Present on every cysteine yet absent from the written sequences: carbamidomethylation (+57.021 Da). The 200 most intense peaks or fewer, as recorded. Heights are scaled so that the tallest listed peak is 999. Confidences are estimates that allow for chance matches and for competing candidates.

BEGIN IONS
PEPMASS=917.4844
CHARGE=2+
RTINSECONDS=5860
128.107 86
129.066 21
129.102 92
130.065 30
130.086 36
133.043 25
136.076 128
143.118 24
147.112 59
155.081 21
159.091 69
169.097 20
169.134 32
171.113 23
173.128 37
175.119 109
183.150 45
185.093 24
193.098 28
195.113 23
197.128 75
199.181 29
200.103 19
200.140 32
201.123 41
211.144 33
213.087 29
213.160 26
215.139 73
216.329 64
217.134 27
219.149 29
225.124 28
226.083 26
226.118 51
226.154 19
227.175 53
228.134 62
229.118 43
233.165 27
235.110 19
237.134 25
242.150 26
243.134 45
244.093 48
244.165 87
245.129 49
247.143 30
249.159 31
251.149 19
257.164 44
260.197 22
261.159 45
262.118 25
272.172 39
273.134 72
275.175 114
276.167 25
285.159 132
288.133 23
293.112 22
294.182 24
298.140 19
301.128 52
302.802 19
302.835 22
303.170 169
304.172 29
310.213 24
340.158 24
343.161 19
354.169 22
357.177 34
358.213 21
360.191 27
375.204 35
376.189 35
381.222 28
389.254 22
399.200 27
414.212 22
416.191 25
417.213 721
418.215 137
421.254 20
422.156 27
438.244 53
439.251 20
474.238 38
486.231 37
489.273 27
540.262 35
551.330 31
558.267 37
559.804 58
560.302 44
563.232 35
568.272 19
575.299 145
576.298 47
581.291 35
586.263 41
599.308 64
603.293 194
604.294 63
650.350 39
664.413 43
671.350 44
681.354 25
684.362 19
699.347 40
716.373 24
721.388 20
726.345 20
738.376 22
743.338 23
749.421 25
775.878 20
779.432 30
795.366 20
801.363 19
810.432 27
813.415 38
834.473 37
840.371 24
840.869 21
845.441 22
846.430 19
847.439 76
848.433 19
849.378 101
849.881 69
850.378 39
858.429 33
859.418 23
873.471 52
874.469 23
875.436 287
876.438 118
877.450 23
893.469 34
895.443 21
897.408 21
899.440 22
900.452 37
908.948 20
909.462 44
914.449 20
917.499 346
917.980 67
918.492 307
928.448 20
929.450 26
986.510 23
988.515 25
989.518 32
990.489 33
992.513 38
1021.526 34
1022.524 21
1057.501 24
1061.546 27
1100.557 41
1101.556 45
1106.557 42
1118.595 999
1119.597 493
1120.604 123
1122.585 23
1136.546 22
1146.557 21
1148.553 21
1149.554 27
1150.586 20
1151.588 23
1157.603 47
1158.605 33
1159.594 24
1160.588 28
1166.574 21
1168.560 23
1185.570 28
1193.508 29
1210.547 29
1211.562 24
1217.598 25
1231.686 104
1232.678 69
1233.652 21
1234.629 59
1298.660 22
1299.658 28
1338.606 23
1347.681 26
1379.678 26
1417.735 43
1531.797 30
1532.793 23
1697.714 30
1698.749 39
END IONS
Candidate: (+42.01)-LFNWIPQNDLLGHPK
Confidence in the match: 85%
Modifications: acetylation on the N-terminus | Mass error: -1.7 ppm | Cleavages seen: 13 of 14 | Protein: UDP-glucuronosyltransferase 2A3 (Ugt2a3, Q8BWQ1) | Position in protein: 353-367
Marked peaks:
a1+	128.11
y1-H2O+	129.10
y1-NH3+	130.09
internal-LG-CO	143.12
y1+	147.11
imm. W	159.09
internal-LG	171.11
internal-IP-CO	183.15
internal-LL-CO	199.18
internal-DL-CO	201.12
internal-IP	211.14
internal-PQ	226.12
y2-H2O+	226.15
internal-LL	227.18
internal-DL	229.12
y2+	244.17
internal-FN	262.12
internal-NW-CO	273.13
a2+	275.18
b2-H2O+	285.16
internal-NW	301.13
b2+	303.17
b2+ isotope	304.17
internal-PQN	340.16
internal-NDL	343.16
y3+	381.22
b3-H2O+	399.20
internal-NWI	414.21
b3+	417.21
b3+ isotope	418.22
internal-LLGH	421.25
y4+	438.24
y4+ isotope	439.25
y5+	551.33
y10++	559.80
y10++ isotope	560.30
internal-PQNDL	568.27
a4+	575.30
a4+ isotope	576.30
b4-NH3+	586.26
b4+	603.29
b4+ isotope	604.29
y6+	664.41
internal-PQNDLL	681.35
b5-NH3+	699.35
b5+	716.37
y7+	779.43
b6+	813.42
y8+	893.47
y9+	1021.53
y9+ isotope	1022.52
y10-NH3+	1101.56
y10+	1118.60
y10+ isotope	1119.60
y10+ 2nd isotope	1120.60
y11+	1231.69
b11-NH3+	1379.68
y12+	1417.74
y13+	1531.80
y13+ isotope	1532.79

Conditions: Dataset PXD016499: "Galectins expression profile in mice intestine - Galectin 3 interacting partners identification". The analysed material came from Mus musculus. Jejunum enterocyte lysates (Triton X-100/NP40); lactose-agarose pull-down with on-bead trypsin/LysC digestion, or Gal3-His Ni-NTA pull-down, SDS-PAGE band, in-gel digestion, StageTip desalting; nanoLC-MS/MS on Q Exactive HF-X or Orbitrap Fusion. Recorded for this sample: strain: C57BL/6; material: jejunum enterocytes. Enzyme used for proteolysis: trypsin. Fragmentation was carried out by HCD.